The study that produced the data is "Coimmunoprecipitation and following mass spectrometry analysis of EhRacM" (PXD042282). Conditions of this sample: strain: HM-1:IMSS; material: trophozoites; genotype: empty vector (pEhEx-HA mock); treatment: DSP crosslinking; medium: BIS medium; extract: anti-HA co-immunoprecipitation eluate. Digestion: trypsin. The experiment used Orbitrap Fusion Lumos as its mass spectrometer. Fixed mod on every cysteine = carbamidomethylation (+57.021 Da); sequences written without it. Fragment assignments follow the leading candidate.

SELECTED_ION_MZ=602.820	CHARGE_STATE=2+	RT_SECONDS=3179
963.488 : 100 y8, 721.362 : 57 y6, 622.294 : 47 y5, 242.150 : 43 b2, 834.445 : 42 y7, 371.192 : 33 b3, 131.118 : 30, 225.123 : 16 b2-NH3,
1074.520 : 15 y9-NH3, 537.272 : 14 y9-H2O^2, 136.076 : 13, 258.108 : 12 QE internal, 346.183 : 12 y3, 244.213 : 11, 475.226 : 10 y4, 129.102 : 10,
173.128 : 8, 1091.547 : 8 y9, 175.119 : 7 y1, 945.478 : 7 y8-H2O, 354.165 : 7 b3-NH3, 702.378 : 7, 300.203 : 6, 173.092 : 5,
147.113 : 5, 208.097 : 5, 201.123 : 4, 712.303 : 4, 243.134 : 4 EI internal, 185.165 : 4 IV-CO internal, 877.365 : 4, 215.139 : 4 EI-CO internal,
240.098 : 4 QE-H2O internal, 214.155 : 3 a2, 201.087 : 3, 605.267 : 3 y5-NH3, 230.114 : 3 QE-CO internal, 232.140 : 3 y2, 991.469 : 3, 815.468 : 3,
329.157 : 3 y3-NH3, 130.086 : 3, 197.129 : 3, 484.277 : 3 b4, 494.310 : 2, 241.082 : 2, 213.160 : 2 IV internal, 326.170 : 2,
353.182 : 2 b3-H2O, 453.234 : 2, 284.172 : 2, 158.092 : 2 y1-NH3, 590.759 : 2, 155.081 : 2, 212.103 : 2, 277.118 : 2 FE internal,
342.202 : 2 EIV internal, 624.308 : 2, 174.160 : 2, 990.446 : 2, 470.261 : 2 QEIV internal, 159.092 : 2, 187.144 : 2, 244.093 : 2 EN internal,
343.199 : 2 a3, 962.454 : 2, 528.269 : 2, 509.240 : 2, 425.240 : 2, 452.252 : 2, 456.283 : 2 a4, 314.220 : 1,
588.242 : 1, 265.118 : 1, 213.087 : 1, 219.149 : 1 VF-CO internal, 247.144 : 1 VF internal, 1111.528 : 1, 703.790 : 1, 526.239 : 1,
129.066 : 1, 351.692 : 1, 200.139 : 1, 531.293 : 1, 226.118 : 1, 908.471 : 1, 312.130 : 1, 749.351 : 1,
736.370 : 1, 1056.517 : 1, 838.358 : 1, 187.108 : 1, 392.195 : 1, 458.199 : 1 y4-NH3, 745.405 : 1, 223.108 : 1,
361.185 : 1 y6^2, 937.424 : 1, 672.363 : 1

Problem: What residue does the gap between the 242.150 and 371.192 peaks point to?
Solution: The gap comes to 129.042. The residue that fits is glutamate (E), residue mass 129.043.

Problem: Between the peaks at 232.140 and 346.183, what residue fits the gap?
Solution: A gap of 114.043 fits asparagine (N), residue mass 114.043.

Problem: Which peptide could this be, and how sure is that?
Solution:
* IQEIVFENGR (0.99)

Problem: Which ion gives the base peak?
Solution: The m/z 963.488 peak is y8, meaning the last 8 residues (EIVFENGR), charge 1+.

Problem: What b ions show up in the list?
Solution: b2, b3 and b4.

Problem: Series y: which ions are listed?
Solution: y1, y2, y3, y4, y5, y6, y7, y8 and y9.

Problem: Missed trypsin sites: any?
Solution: No missed sites.